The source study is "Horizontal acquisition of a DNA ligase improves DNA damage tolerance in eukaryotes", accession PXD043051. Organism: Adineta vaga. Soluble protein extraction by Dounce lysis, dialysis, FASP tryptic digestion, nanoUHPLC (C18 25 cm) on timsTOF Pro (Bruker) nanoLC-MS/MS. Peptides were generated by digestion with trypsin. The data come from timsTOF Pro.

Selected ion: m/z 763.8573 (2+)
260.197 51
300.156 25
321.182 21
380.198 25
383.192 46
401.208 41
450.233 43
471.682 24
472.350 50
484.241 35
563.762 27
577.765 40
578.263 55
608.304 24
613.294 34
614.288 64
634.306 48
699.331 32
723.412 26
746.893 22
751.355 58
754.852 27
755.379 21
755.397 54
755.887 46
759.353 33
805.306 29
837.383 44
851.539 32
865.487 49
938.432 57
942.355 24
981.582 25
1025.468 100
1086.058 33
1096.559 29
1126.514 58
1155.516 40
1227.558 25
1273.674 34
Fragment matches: y4 = 450.233, y5 = 613.294, y7 = 837.383, y8 = 938.432, y9 = 1025.468, y10 = 1126.514, y10++ = 563.762, y11 = 1227.558, y11++ = 614.288, y13++ = 699.331, b3 = 300.156, b4 = 401.208, b4-H2O = 383.192, b5-H2O = 484.241, b8-H2O = 759.353, precursor-H2O++ = 754.852
Likeliest peptide: (+42.01)-SGLTTSTSHYTSSR [99%]
Mods: acetylation on the N-terminus
Intensity explained: 45%
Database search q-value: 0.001
Residues the ladder does not order: G2-L3, S8-H9, T11-R14